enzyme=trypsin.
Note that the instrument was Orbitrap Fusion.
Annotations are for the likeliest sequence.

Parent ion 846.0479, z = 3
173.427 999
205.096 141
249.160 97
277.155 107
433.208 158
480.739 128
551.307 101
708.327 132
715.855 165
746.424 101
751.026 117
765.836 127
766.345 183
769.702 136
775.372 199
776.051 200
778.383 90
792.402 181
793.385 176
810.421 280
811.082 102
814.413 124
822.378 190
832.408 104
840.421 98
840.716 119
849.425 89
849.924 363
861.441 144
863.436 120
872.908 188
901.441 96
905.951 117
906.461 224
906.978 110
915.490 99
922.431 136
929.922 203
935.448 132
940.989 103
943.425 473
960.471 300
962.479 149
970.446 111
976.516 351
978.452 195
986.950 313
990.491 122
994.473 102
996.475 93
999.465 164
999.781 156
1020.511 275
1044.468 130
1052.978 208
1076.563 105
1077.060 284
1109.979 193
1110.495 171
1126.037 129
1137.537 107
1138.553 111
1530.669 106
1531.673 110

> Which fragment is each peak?
746.424,y7
861.441,y8
990.491,y9
1137.537,y10
708.327,y12^2+
1530.669,y13
765.836,y13^2+
822.378,y14^2+
872.908,y15^2+
929.922,y16^2+
986.950,y17^2+
1109.979,y19^2+
205.096,b2
433.208,b4
978.452,y17-NH3^2+
1531.673,y13 isotope

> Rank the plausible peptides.
FGLDMNNTIDYDFEDAKQNSAK
Probability: 99%

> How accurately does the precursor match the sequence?
The calculated m/z is 846.0481, so the error is -0.2 ppm.

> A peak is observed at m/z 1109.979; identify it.
Ion: y19^2+. m/z: 1109.979. Corresponds to the last 19 residues (DMNNTIDYDFEDAKQNSAK), charge 2+.